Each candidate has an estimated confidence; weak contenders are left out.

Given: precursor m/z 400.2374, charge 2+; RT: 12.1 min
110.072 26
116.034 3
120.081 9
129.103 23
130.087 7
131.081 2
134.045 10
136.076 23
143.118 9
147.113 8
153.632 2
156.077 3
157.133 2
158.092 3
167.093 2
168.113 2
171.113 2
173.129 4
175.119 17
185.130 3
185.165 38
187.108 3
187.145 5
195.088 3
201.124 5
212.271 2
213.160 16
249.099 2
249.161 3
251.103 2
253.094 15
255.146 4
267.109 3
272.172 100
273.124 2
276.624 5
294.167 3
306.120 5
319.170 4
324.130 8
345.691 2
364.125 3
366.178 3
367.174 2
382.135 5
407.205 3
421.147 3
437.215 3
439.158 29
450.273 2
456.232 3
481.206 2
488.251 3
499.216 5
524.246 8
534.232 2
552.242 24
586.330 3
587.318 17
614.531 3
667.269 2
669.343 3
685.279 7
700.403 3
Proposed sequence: VIVTDPR
Probability: 0.95
Modifications: none | Theoretical neutral mass: 798.4600 Da | Precursor error: +0.4 ppm | Share of listed intensity explained: 39% | Precursor neutral mass: 798.460 Da | Stretches of unproven order: T4-D5
Labelled peaks: 272.17 y2, 185.17 a2, 587.32 y5, 175.12 y1, 213.16 b2, 255.15 y2-NH3, 294.17 y5²⁺, 488.25 y4, 700.40 y6, 158.09 y1-NH3

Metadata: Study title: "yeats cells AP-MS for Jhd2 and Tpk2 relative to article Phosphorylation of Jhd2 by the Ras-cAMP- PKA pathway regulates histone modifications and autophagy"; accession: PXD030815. The sample comes from Saccharomyces cerevisiae. Sample conditions: material: affinity-purified protein complexes from cell lysate; medium: YPD rich medium; time: grown to OD600 1.0; extract: anti-FLAG or IgG bead affinity purification, on-bead trypsin digest. For digestion, trypsin was used. Instrument: Q Exactive HF; fragmentation: HCD.